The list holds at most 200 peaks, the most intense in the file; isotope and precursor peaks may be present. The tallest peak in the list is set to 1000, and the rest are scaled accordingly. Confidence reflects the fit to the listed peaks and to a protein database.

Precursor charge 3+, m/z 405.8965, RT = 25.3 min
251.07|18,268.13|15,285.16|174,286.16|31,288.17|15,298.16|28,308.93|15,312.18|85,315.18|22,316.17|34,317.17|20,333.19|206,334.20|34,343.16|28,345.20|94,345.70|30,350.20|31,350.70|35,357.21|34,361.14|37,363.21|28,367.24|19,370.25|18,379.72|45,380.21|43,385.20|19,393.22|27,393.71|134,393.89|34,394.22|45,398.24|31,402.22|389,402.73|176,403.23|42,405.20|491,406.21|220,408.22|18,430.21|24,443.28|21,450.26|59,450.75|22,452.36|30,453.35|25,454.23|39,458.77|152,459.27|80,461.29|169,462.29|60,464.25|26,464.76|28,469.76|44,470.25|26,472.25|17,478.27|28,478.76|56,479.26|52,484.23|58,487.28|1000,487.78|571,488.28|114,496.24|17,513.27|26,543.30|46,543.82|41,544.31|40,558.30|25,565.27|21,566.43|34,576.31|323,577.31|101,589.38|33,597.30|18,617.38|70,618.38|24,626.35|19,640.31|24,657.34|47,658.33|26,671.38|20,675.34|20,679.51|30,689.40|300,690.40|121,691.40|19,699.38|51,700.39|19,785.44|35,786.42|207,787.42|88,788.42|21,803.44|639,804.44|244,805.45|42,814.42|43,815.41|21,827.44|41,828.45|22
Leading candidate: ELGLNLDKWK
Assignment confidence: 99%
Chemical formula: C56H90N14O16
Calculated monoisotopic mass: 1214.6659 Da
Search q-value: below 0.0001
Neutral mass: 1214.668 Da
Order taken from the database: W9-K10
Annotation:
| m/z | ion |
|---|---|
| 333.19 | y2+ |
| 461.29 | y3+ |
| 576.31 | y4+ |
| 689.40 | y5+ |
| 345.20 | y5++ |
| 803.44 | y6+ |
| 402.22 | y6++ |
| 458.77 | y7++ |
| 487.28 | y8++ |
| 543.82 | y9++ |
| 315.18 | y2-H2O+ |
| 316.17 | y2-NH3+ |
| 443.28 | y3-H2O+ |
| 558.30 | y4-H2O+ |
| 671.38 | y5-H2O+ |
| 786.42 | y6-NH3+ |
| 393.22 | y6-H2O++ |
| 393.71 | y6-NH3++ |
| 450.26 | y7-NH3++ |
| 478.27 | y8-H2O++ |
| 478.76 | y8-NH3++ |
| 285.16 | GLN internal |
| 343.16 | NLD internal |
| 398.24 | LGLN internal |
| 430.21 | DKW internal |
| 543.30 | LDKW internal |
| 286.16 | GLN internal isotope |
| 334.20 | y2+ isotope |
| 345.70 | y5++ isotope |
| 394.22 | y6-NH3++ isotope |
| 402.73 | y6++ isotope |
| 403.23 | y6++ 2nd isotope |
| 450.75 | y7-NH3++ isotope |
| 459.27 | y7++ isotope |
| 462.29 | y3+ isotope |
| 479.26 | y8-NH3++ isotope |
| 487.78 | y8++ isotope |
| 488.28 | y8++ 2nd isotope |
| 577.31 | y4+ isotope |
| 690.40 | y5+ isotope |
| 691.40 | y5+ 2nd isotope |
| 787.42 | y6-NH3+ isotope |
| 788.42 | y6-NH3+ 2nd isotope |
| 804.44 | y6+ isotope |
| 805.45 | y6+ 2nd isotope |

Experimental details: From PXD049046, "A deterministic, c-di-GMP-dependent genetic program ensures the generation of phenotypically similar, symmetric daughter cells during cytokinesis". The sample under study is from Myxococcus xanthus. Recorded for this sample: material: cells; treatment: biotin 100 µM and cephalexin 35 µg/ml; time: 4 h; medium: 1% CTT liquid medium; extract: streptavidin enrichment of biotinylated proteins, on-bead tryptic digest. Protein digestion was performed with trypsin. Fragment spectra were generated by HCD and measured on Orbitrap Exploris 480.